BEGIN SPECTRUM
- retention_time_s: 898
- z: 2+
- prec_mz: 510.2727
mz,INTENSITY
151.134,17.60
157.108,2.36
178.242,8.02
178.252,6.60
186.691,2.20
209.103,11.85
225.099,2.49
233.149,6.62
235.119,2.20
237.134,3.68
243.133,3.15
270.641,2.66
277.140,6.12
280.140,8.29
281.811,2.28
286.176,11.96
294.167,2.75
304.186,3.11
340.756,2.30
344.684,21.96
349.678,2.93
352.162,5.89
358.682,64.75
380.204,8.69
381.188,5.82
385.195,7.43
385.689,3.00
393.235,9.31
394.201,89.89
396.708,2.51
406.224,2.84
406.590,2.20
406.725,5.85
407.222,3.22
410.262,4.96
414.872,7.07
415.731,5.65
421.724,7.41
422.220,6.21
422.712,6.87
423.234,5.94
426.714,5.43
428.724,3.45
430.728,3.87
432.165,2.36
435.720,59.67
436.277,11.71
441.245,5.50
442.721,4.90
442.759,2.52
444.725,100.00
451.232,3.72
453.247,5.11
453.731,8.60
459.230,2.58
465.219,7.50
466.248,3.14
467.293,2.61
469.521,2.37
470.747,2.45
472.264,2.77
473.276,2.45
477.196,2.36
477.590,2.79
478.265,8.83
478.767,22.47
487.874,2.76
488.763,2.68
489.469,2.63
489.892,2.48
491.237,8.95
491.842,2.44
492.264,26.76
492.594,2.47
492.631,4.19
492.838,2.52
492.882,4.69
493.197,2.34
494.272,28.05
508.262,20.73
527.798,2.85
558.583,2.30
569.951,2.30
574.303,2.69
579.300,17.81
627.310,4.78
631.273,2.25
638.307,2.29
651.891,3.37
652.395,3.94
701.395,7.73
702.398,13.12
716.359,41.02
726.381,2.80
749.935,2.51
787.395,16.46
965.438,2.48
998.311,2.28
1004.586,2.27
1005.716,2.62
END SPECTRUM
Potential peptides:
#1 RHVDAHATL | high
Modifications: none; Molecular formula: C43H70N16O13; Explained intensity: 61%; Bonds covered: 7 of 8; Precursor neutral mass: 1018.531 Da
Peak identities:
233.149 → y2
304.186 → y3
441.245 → y4
627.310 → y6
726.381 → y7
294.167 → b2
393.235 → b3
508.262 → b4
579.300 → b5
716.359 → b6
358.682 → b6^2+
787.395 → b7
394.201 → b7^2+
444.725 → b8^2+
286.176 → y3-H2O
423.234 → y4-H2O
494.272 → y5-H2O
277.140 → b2-NH3
491.237 → b4-NH3
349.678 → b6-H2O^2+
385.195 → b7-H2O^2+
385.689 → b7-NH3^2+
435.720 → b8-H2O^2+
209.103 → int(AH)
237.134 → int(HV)
280.140 → int(AHA)
352.162 → int(HVD)
381.188 → int(AHAT)

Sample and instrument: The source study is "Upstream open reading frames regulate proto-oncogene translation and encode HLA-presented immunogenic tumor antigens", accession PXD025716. Species sampled: Homo sapiens. Measurement was carried out with no protease digestion. Fragment ions were generated by CID.